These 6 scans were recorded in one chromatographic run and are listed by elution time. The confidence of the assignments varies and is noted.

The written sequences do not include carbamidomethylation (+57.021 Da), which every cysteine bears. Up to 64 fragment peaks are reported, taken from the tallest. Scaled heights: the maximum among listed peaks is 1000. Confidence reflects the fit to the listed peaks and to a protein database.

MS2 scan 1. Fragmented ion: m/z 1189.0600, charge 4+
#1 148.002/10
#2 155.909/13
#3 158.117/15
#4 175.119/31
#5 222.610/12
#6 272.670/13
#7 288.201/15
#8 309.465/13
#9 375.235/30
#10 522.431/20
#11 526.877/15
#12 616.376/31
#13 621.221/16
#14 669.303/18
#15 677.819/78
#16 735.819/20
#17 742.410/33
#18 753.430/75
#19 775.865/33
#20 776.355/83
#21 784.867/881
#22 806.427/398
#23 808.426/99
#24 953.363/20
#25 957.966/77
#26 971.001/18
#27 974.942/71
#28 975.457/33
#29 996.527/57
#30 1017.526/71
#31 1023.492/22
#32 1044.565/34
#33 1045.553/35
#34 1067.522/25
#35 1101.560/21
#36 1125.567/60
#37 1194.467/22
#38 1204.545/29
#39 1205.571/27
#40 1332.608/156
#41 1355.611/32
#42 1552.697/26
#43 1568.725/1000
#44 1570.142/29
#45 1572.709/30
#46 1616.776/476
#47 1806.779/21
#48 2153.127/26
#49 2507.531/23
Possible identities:
#1 MDMSPLRPQNYLFGCELKADKDYHFKVDNDENEHQLSLR (prob. 60%)
Peak assignments:
175.119 y1+
288.201 y2+
375.235 y3+
616.376 y5+
669.303 y11-NH3++
677.819 y11++
753.430 y6+
775.865 y13-H2O++
776.355 y13-NH3++
784.867 y13++
996.527 y8+
1125.567 y9+
1568.725 y13+

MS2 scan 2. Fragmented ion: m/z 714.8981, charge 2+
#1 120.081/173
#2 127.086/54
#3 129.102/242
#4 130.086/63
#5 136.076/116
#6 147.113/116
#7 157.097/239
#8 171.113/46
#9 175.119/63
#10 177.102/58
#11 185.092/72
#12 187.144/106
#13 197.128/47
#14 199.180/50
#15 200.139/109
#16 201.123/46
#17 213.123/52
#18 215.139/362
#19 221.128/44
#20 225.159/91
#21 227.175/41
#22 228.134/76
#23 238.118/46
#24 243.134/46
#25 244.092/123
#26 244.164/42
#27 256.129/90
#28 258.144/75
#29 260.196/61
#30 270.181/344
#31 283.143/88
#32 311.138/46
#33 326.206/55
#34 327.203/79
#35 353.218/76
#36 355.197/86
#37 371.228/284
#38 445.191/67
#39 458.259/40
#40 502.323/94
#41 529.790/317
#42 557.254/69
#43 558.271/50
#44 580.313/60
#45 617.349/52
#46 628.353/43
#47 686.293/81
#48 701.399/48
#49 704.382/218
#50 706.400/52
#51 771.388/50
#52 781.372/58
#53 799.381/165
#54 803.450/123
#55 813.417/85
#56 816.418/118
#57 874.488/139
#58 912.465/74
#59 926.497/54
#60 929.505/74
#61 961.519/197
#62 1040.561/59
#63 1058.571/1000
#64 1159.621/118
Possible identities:
#1 GVLTPSAVSDELIK (prob. 99%)
Calculated mass: 1427.7872 Da
Precursor mass error: -3.9 ppm
Intensity explained: 68%
Backbone bonds with an ion: 11 of 13
Peak assignments:
129.102 a2+
130.086 y1-NH3+
147.113 y1+
157.097 b2+
171.113 int. AV
185.092 int. PS
187.144 int. LT-CO
197.128 int. LT-H2O
199.180 int. LI-CO
215.139 int. LT
227.175 int. LI
238.118 int. PSA-H2O
243.134 int. EL
256.129 int. PSA
258.144 int. SAV
260.196 y2+
270.181 b3+
353.218 b4-H2O+
355.197 int. PSAV
371.228 b4+
445.191 int. SDEL
502.323 y4+
529.790 y10++
557.254 int. PSAVSD
580.313 y11++
617.349 y5+
704.382 y6+
803.450 y7+
874.488 y8+
961.519 y9+
1040.561 y10-H2O+
1058.571 y10+
1159.621 y11+

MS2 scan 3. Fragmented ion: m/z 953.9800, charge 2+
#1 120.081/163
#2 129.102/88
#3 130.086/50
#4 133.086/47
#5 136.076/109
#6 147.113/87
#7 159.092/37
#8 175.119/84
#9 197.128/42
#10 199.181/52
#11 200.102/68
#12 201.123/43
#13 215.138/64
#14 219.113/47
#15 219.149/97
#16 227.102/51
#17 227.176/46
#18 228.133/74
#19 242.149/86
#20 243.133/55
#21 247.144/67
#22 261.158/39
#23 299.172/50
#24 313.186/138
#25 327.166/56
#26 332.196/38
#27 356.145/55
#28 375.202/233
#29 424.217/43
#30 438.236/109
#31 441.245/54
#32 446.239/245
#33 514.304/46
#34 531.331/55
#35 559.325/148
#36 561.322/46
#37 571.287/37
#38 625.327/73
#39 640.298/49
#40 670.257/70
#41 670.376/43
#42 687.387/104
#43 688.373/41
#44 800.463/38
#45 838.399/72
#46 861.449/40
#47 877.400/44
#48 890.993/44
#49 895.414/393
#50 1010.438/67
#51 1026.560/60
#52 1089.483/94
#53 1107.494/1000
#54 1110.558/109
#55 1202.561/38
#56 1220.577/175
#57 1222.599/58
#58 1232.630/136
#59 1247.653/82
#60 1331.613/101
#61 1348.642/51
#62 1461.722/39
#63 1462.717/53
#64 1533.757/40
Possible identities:
#1 FVQALQIPDGPTSDSGFK (prob. 99%)
Calculated mass: 1905.9472 Da
Precursor mass error: -0.9 ppm
Intensity explained: 69%
Backbone bonds with an ion: 12 of 17
Peak assignments:
120.081 imm. F
129.102 y1-H2O+
130.086 y1-NH3+
147.113 y1+
200.102 int. QA
219.149 a2+
228.133 int. VQ
242.149 int. LQ
247.144 b2+
299.172 int. VQA
313.186 int. QAL
375.202 b3+
438.236 y4+
441.245 int. QALQ
446.239 b4+
531.331 a5+
559.325 b5+
640.298 y6+
687.387 b6+
800.463 b7+
838.399 y8+
877.400 y9-H2O+
895.414 y9+
1010.438 y10+
1089.483 y11-H2O+
1107.494 y11+
1202.561 y12-H2O+
1220.577 y12+
1331.613 y13-NH3+
1348.642 y13+
1461.722 y14+
1462.717 y14+ isotope

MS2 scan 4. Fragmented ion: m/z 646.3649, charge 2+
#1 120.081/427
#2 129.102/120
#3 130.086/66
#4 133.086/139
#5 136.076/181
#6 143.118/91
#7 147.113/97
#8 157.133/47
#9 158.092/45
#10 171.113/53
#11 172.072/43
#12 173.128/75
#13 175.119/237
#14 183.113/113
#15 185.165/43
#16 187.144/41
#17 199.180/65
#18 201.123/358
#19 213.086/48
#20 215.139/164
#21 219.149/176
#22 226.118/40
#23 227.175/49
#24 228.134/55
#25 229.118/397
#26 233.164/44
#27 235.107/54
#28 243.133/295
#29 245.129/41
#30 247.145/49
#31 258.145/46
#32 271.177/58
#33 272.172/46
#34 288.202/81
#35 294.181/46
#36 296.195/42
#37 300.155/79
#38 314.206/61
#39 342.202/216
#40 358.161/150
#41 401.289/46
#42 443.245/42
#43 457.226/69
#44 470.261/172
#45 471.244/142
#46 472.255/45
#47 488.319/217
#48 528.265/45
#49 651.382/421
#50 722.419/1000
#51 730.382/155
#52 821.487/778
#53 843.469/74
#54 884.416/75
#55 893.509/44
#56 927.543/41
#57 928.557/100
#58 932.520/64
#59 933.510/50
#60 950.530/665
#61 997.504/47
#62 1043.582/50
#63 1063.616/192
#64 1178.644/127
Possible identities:
#1 LDIEVAYSLLR (prob. 99%)
Calculated mass: 1290.7184 Da
Precursor mass error: -2.4 ppm
Intensity explained: 70%
Backbone bonds with an ion: 10 of 10
Peak assignments:
136.076 imm. Y
143.118 int. VA-CO
158.092 y1-NH3+
171.113 int. VA
175.119 y1+
199.180 int. LL-CO
201.123 a2+
215.139 int. IE-CO
227.175 int. LL
229.118 b2+
235.107 int. AY
243.133 int. IE
271.177 y2-NH3+
288.202 y2+
300.155 int. EVA
314.206 a3+
342.202 b3+
358.161 int. DIE
401.289 y3+
457.226 int. DIEV
471.244 b4+
488.319 y4+
651.382 y5+
722.419 y6+
821.487 y7+
932.520 y8-H2O+
933.510 y8-NH3+
950.530 y8+
1063.616 y9+
1178.644 y10+
Another precursor seems to contribute: LPDMLNAEIVLGNVQNAK/3 at m/z 647.01, with y1+ 147.113, y7+ 730.382, y8+ 843.469, b8+ 884.416, b9+ 997.504

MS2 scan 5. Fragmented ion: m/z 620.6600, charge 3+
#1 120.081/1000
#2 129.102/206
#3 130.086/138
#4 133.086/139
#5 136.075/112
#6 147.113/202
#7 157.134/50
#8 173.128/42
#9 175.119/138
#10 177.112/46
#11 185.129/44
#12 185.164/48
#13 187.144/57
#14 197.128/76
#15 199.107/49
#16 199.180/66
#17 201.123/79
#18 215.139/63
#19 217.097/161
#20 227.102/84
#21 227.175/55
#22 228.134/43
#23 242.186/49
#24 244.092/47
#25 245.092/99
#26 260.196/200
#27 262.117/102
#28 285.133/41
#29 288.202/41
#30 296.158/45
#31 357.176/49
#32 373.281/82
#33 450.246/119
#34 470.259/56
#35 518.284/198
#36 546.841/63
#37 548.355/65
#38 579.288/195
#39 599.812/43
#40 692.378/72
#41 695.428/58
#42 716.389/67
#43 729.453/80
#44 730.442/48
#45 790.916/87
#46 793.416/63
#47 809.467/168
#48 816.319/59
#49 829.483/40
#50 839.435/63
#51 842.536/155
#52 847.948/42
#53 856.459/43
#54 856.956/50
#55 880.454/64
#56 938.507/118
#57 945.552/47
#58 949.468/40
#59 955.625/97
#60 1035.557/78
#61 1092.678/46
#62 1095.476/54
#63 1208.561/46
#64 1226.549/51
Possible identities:
#1 FNQDDFHLLENIILK isolated at M+1 (prob. 90%)
Calculated mass: 1857.9625 Da
Intensity explained: 51%
Backbone bonds with an ion: 9 of 14
Peak assignments:
120.081 imm. F
129.102 y1-H2O+
130.086 y1-NH3+
147.113 y1+
187.144 y3++
199.180 int. LL-CO
227.175 int. LL
228.134 int. NI
242.186 y2-H2O+
244.092 int. QD
245.092 b2-NH3+
260.196 y2+
262.117 b2+
285.133 int. FH
357.176 int. LEN
373.281 y3+
470.259 int. LLEN
546.841 y9++
729.453 y6+
790.916 y13-NH3++
842.536 y7+
847.948 y14-NH3++
856.459 y14++
856.956 y14++ isotope
955.625 y8+
1092.678 y9+

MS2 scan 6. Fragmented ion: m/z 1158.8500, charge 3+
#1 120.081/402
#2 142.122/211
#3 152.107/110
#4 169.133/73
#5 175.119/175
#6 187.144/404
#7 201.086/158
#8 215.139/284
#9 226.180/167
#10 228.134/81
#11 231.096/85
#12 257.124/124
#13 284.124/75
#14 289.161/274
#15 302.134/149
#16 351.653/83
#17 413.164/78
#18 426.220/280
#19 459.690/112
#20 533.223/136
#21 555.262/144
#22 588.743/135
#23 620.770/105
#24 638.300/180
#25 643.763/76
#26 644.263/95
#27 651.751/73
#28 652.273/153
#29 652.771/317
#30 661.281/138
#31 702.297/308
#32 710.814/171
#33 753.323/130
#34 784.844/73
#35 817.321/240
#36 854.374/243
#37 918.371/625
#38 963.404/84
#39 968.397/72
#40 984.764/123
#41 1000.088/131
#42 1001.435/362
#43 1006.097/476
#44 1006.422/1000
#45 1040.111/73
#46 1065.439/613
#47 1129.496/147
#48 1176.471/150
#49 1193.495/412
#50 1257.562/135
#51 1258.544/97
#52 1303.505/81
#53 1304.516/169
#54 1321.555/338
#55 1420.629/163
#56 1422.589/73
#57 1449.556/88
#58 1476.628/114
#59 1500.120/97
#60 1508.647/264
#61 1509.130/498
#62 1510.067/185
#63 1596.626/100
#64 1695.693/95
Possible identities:
#1 KLTPGCEAEAETEAICFFVQQFTDM(ox)EHNR (prob. 90%)
Calculated mass: 3473.5326 Da
Precursor mass error: -1.3 ppm
Intensity explained: 66%
Backbone bonds with an ion: 11 of 28
Peak assignments:
120.081 imm. F
175.119 y1+
187.144 int. LT-CO
201.086 int. EA
215.139 int. LT
228.134 int. VQ
231.096 int. ET
257.124 int. QQ
284.124 int. AET-H2O
289.161 y2+
302.134 int. AET
351.653 y5++
426.220 y3+
459.690 y7++
533.223 y8++
555.262 y4+
588.743 y9-NH3++
638.300 y5-CH4SO+
652.273 y10-H2O++
652.771 y10-NH3++
661.281 y10++
702.297 y5+
710.814 y11++
753.323 y6-CH4SO+
817.321 y6+
854.374 y7-CH4SO+
918.371 y7+
1001.435 y8-CH4SO+
1065.439 y8+
1129.496 y9-CH4SO+
1176.471 y9-NH3+
1193.495 y9+
1257.562 y10-CH4SO+
1321.555 y10+
1420.629 y11+
1509.130 y25-H2O++

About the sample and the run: The sample comes from Homo sapiens. Method-development study that tests isoelectric focusing of peptides on immobilized pH gradient (IPG) strips as a first fractionation dimension for deep shotgun proteomics of HEK293 cells. Different strip types, strip cutting schemes (e.g. 6 versus 24 pieces), peptide loads (25 µg, 250 µg, 1 mg) and elution steps were compared, with unfractionated digests as reference. Sample details: run type: fraction series; strain: HEK293; material: cells; dose: 250 µg peptide; fraction: 02. Precursor fragmentation: HCD.